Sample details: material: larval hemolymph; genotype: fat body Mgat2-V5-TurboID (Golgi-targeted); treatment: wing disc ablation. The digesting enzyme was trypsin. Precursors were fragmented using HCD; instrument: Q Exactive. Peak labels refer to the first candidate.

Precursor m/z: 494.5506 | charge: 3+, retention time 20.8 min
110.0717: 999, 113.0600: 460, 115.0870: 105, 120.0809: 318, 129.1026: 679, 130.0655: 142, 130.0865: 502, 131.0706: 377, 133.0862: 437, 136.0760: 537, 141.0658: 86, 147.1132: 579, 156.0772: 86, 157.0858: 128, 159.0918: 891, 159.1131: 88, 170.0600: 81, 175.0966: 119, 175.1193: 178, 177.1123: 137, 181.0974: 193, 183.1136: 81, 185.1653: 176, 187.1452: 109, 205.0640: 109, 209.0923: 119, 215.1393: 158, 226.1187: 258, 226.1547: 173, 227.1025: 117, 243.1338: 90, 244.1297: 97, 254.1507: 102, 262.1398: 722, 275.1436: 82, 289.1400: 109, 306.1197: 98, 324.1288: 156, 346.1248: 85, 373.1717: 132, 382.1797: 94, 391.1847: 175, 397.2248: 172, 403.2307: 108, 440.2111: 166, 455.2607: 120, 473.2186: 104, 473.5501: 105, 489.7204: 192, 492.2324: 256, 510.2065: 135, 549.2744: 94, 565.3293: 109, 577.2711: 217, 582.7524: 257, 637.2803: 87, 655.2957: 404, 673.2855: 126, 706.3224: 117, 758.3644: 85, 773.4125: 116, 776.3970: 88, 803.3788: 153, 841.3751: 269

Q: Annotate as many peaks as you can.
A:
m/z 147.1132: y1+ +K
m/z 262.1398: y2+ +D
m/z 391.1847: y3+ +E
m/z 492.2324: y4+ +T
m/z 655.2957: y5+ +Y
m/z 841.3751: y6+ +W
m/z 489.7204: y7++ +H
m/z 582.7524: y9++ +GE
m/z 205.0640: b2+ +M(+15.99)G
m/z 129.1026: y1-H2O+
m/z 130.0865: y1-NH3+
m/z 244.1297: y2-H2O+
m/z 373.1717: y3-H2O+
m/z 637.2803: y5-H2O+
m/z 141.0658: b2-CH4SO+
m/z 254.1507: b3-CH4SO+
m/z 577.2711: b6-CH4SO+
m/z 473.2186: precursor-CH4SO+++
m/z 306.1197: int GEH-H2O
m/z 324.1288: int GEH
m/z 346.1248: int TED
m/z 110.0717: H immonium
m/z 136.0760: Y immonium
m/z 159.0918: W immonium
m/z 473.5501: precursor-CH4SO+++ 13C

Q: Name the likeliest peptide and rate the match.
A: M(+15.99)GLGEHWYTEDK [high, 99%]

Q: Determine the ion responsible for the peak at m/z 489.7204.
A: m/z 489.7204 is assigned as y7++, that is, the last 7 residues (HWYTEDK), charge 2+.

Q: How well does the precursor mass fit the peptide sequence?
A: The mass error is +0.5 ppm, as the calculated m/z is 494.5504.